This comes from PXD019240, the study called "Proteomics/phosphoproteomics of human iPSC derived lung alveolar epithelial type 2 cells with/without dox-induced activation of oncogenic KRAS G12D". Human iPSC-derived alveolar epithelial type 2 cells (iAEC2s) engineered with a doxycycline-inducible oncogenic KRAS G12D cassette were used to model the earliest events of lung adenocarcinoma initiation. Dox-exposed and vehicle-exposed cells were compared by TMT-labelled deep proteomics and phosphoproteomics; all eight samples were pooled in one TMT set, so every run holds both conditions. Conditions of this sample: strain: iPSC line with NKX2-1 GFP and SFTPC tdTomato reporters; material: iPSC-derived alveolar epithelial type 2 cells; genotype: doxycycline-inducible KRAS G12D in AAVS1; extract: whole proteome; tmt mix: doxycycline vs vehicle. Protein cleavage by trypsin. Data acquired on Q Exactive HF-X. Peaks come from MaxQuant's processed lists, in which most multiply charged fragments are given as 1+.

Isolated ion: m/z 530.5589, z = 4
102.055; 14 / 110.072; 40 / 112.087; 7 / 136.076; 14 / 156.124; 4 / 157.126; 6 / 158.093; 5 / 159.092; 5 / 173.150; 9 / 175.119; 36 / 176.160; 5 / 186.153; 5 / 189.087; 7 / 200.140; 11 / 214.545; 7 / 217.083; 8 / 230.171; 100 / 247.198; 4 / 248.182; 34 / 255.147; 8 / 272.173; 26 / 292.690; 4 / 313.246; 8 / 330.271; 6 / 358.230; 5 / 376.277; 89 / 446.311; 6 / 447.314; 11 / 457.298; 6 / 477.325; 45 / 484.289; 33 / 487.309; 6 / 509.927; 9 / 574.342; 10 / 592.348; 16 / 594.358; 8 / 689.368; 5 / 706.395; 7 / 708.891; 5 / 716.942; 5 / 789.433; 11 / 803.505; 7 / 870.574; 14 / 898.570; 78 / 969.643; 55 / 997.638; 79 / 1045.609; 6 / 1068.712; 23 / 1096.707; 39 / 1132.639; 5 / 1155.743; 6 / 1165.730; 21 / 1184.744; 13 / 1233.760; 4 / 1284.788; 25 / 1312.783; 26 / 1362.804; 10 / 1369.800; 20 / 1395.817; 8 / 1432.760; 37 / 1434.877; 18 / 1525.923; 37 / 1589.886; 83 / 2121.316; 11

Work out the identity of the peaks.
230.17 cleaved tag | 376.28 y1 | 997.64 b7 | 898.57 b6 | 969.64 a7 | 477.33 y2 | 1096.71 b8 | 484.29 b4 | 1312.78 b10 | 1284.79 a10 | 1068.71 a8 | 1165.73 b9-H2O | 592.35 y3 | 870.57 a6 | 102.06 immonium E | 789.43 y5-H2O | 574.34 y3-H2O | 1395.82 b11-H2O | 706.40 y4 | 112.09 immonium R-NH3 | 689.37 y4-NH3

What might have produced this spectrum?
{"RIVDGK(tmt)VVSETNDTK(tmt)": "very high, 99%"}

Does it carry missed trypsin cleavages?
The number of missed sites is 2: after R1 and K6.

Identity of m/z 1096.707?
The m/z 1096.707 peak is b8, meaning the first 8 residues (RIVDGKVV), charge 1+.

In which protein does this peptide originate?
Keratin, type I cytoskeletal 18 (KRT18, P05783), residues 412 to 426.